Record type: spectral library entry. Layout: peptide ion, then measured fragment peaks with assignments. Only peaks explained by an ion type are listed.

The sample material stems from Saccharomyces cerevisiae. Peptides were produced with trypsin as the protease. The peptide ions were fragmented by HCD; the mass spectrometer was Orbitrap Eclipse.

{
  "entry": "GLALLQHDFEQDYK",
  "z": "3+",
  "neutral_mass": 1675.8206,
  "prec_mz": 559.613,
  "moz": [1322.59, 1209.51, 1192.48, 1081.46, 1063.43, 944.40, 829.37, 753.86, 745.35, 718.34, 682.31, 675.33, 661.80, 605.26, 596.75, 596.25, 562.79, 553.26, 541.23, 494.24, 425.20, 355.23, 310.17, 298.21, 242.15, 185.13, 171.11, 157.13],
  "relInt": [698, 796, 688, 4685, 540, 2944, 1570, 10000, 846, 3657, 697, 473, 3755, 737, 2839, 1901, 477, 875, 2559, 527, 538, 584, 5586, 740, 4041, 1437, 3801, 1718],
  "ion": ["y10", "y9", "y9-NH3", "y8", "y8-H2O", "y7", "y6", "y12^2", "y12-NH3^2", "y11^2", "y5", "b12-H2O^2", "y10^2", "y9^2", "y9-NH3^2", "y9-H2O^2", "b10^2", "y4", "y8^2", "internal-LQHD", "y3", "b4", "y2", "internal-LAL", "b3", "internal-LA", "b2", "internal-LA-CO"]
}
Estimated confidence: 99%

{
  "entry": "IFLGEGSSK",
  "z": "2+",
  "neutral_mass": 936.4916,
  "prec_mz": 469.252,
  "moz": [824.41, 677.34, 659.34, 564.26, 546.25, 507.24, 378.20, 321.18, 261.16, 234.14, 233.16, 187.07, 159.08],
  "relInt": [4243, 10000, 735, 4871, 425, 570, 1704, 511, 2888, 520, 6416, 262, 246],
  "ion": ["y8", "y7", "y7-H2O", "y6", "y6-H2O", "y5", "y4", "y3", "b2", "y2", "a2", "internal-GE", "internal-GE-CO"]
}
Estimated confidence: 99%